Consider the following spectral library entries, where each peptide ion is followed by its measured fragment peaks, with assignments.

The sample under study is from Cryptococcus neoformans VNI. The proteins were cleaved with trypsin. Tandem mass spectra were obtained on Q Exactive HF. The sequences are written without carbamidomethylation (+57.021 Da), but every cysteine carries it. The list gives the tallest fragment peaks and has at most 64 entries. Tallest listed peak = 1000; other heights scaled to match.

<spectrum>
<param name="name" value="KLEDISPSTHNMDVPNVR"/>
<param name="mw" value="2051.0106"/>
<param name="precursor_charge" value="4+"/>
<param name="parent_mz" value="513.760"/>
<mz>55.055 56.050 60.045 70.066 72.081 84.081 86.097 104.053 110.072 120.081 129.102 136.076 147.113 157.097 159.091 173.128 175.119 185.092 185.165 197.164 201.123 212.102 212.585 212.598 213.158 219.149 234.631 242.186 243.145 269.123 274.186 286.175 343.689 358.160 371.227 388.230 392.157 423.198 440.250 456.222 468.248 469.217 485.283 486.254 498.173 518.268 537.240 545.303 555.277 571.344 581.328 584.351 599.339 611.803 617.334 640.794 659.279 683.829 686.372 699.376 726.334 734.838 747.390 783.309</mz>
<intensity>57 24 660 402 1000 172 594 43 72 59 158 127 53 29 38 82 85 37 61 25 67 26 289 139 27 45 27 29 297 43 45 28 68 46 29 176 67 46 56 37 68 29 910 228 31 62 33 32 26 42 24 122 410 29 44 27 33 224 86 41 25 80 29 57</intensity>
<ion>"" "" "immonium S" "immonium P" "immonium V" "immonium K-NH3" "immonium L/I" "immonium M" "immonium H" "" "" "" "" "internal-SP-CO" "" "internal-IS-CO" "y1+" "internal-SP" "" "" "internal-IS" "internal-PN" "" "" "" "" "y4-NH3++" "b2+" "y4++" "" "y2+" "" "b6++" "internal-LED" "b3+" "y3+" "" "internal-PSTH" "" "y12+++" "b4-H2O+" "" "y4+" "b4+" "internal-HNMD" "" "internal-PSTHN" "" "" "a5+" "b5-H2O+" "y5+" "b5+" "b11++" "" "" "" "y12++" "b6+" "y6+" "b13-NH3++" "b13++" "" ""</ion>
</spectrum>
Match probability: 99%

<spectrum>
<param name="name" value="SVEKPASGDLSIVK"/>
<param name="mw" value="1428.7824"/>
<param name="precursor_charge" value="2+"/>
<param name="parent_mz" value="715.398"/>
<mz>52.708 56.790 69.731 69.938 70.066 71.498 72.081 84.081 86.097 93.536 96.657 120.600 127.960 129.097 129.102 130.087 147.113 159.113 187.108 212.842 212.851 212.863 231.819 240.134 244.093 245.852 246.182 258.145 260.197 273.656 288.155 316.150 317.217 318.221 325.468 344.181 359.267 397.173 444.246 446.296 454.193 455.196 457.264 493.779 540.285 557.826 559.380 568.280 570.353 583.802 613.340 622.346 986.552</mz>
<intensity>23 23 22 28 27 24 67 82 205 25 22 24 21 48 1000 51 243 196 422 31 352 245 26 658 115 24 163 410 32 20 33 362 149 163 22 28 30 30 129 49 85 108 25 36 38 134 148 41 36 26 28 76 101</intensity>
<ion>"" "" "" "" "immonium P" "" "immonium V" "immonium K-NH3" "immonium L/I" "" "" "" "" "" "y1-H2O+" "y1-NH3+" "y1+" "a2+" "b2+" "" "" "" "" "" "" "" "y2+" "" "" "" "a3+" "b3+" "" "" "" "" "y3+" "" "b4+" "y4+" "" "" "" "y10++" "" "y11++" "y5+" "" "" "b12-H2O++" "y12-H2O++" "y12++" "y10+"</ion>
</spectrum>
Match probability: 99%